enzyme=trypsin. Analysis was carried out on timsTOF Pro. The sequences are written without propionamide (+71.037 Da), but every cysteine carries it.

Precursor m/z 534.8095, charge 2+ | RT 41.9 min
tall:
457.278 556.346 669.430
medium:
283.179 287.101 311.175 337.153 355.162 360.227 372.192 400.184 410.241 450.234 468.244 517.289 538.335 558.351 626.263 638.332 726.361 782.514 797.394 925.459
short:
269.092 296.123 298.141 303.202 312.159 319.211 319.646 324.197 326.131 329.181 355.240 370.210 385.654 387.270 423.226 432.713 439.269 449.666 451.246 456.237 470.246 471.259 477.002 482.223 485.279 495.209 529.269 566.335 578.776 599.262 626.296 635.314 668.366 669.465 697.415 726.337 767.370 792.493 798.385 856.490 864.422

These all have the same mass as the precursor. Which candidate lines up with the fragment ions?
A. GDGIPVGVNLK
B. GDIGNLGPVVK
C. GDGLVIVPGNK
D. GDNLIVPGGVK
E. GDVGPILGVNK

D: GDNLIVPGGVK. How many b and y ions match? 0 for A, 0 for B, 0 for C, 8 for D and 1 for E.

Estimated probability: 0.99
Explained peaks: b3-H2O at 269.092; b3 at 287.101; y3 at 303.202; y4 at 360.227; a4 at 372.192; b4 at 400.184; y5 at 457.278; y6 at 556.346; y7 at 669.430; y8 at 782.514